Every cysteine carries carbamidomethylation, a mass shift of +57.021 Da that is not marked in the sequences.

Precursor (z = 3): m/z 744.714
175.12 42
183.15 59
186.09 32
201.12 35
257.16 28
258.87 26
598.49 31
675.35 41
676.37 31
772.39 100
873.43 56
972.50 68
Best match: GGAVGDQYVTVNVVTPTGLNDR (90%)
PTMs: none; Chemical formula: C95H154N28O34; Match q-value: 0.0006; Protein's organism: Streptococcus pneumoniae; Measured neutral mass: 2231.120 Da; Order not fixed by the main ion series: G1-A3, V4-V13, T17-D21
Peaks accounted for:
175.12 42 y1
183.15 59 ?
186.09 32 b3
201.12 35 int. VT
257.16 28 ?
258.87 26 ?
598.49 31 ?
675.35 41 y6
676.37 31 ?
772.39 100 y7
873.43 56 y8
972.50 68 y9

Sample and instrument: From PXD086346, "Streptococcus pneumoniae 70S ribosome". The analysed material came from Streptococcus pneumoniae TIGR4. Sample conditions: strain: TIGR4; material: purified 70S ribosome; genotype: wild type; extract: in-gel trypsin digest, three gel slices. Proteins were digested with trypsin. Data acquired on Q Exactive HF.